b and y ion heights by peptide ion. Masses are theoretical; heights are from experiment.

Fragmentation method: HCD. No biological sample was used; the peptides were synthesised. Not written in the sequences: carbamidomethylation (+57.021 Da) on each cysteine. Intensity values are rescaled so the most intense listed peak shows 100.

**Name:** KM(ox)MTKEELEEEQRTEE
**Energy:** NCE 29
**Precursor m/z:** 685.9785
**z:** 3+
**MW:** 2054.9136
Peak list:
mz[1162.522] = 20 "y9+"
mz[1049.438] = 80 "y8+"
mz[964.417] = 60 "y15++"
mz[954.938] = 13 "b15++"
mz[920.396] = 100 "y7+"
mz[894.406] = 13 "b7+"
mz[890.899] = 33 "y14++"
mz[839.892] = 7 "b13++"
mz[825.379] = 13 "y13++"
mz[791.353] = 67 "y6+"
mz[774.855] = 7 "y12++"
mz[761.842] = 7 "b12++"
mz[697.813] = 13 "b11++"
mz[662.310] = 53 "y5+"
mz[636.321] = 7 "b5+"
mz[633.291] = 13 "b10++"
mz[568.770] = 27 "b9++"
mz[534.252] = 27 "y4+"
mz[508.226] = 13 "b4+"
mz[504.249] = 27 "b8++"
mz[447.707] = 27 "b7++"
mz[407.178] = 13 "b3+"
mz[277.103] = 7 "y2+"
mz[276.138] = 7 "b2+"
mz[148.060] = 47 "y1+"
END

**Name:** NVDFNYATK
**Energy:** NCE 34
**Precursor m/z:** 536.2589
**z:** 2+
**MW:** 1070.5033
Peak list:
mz[957.468] = 6 "y8+"
mz[858.399] = 100 "y7+"
mz[743.372] = 42 "y6+"
mz[596.304] = 22 "y5+"
mz[482.261] = 26 "y4+"
mz[329.146] = 10 "b3+"
mz[319.198] = 35 "y3+"
mz[248.160] = 31 "y2+"
mz[214.119] = 28 "b2+"
mz[147.113] = 21 "y1+"
END

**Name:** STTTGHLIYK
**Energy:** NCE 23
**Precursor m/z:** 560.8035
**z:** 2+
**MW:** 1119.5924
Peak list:
mz[974.494] = 27 "b9+"
mz[932.520] = 75 "y8+"
mz[831.472] = 55 "y7+"
mz[811.431] = 40 "b8+"
mz[730.425] = 46 "y6+"
mz[698.347] = 16 "b7+"
mz[673.403] = 17 "y5+"
mz[585.263] = 8 "b6+"
mz[536.344] = 10 "y4+"
mz[517.287] = 26 "y9++"
mz[466.764] = 100 "y8++"
mz[448.204] = 1 "b5+"
mz[423.260] = 14 "y3+"
mz[416.240] = 7 "y7++"
mz[391.182] = 4 "b4+"
mz[365.716] = 2 "y6++"
mz[310.176] = 42 "y2+"
mz[290.135] = 3 "b3+"
mz[189.087] = 36 "b2+"
mz[147.113] = 24 "y1+"
END

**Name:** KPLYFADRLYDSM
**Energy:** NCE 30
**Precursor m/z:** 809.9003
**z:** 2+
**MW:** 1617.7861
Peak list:
mz[1490.698] = 61 "y12+"
mz[1393.646] = 51 "y11+"
mz[1382.710] = 3 "b11+"
mz[1280.562] = 100 "y10+"
mz[1267.683] = 3 "b10+"
mz[1117.498] = 88 "y9+"
mz[1104.620] = 5 "b9+"
mz[991.536] = 4 "b8+"
mz[970.430] = 53 "y8+"
mz[899.393] = 19 "y7+"
mz[835.435] = 11 "b7+"
mz[784.366] = 34 "y6+"
mz[745.853] = 37 "y12++"
mz[735.375] = 27 "b12++"
mz[720.408] = 6 "b6+"
mz[691.859] = 72 "b11++"
mz[649.371] = 14 "b5+"
mz[634.345] = 21 "b10++"
mz[552.814] = 7 "b9++"
mz[515.181] = 4 "y4+"
mz[502.302] = 37 "b4+"
mz[496.272] = 6 "b8++"
mz[352.117] = 4 "y3+"
mz[339.239] = 39 "b3+"
mz[237.090] = 22 "y2+"
mz[226.155] = 55 "b2+"
mz[150.058] = 13 "y1+"
END

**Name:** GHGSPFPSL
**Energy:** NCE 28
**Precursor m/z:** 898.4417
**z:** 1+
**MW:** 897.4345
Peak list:
mz[841.420] = 9 "y8+"
mz[767.347] = 11 "b8+"
mz[704.361] = 12 "y7+"
mz[680.315] = 6 "b7+"
mz[647.340] = 13 "y6+"
mz[583.262] = 93 "b6+"
mz[560.308] = 61 "y5+"
mz[463.255] = 8 "y4+"
mz[436.194] = 8 "b5+"
mz[339.141] = 37 "b4+"
mz[316.187] = 100 "y3+"
mz[252.109] = 8 "b3+"
mz[219.134] = 1 "y2+"
mz[195.088] = 11 "b2+"
END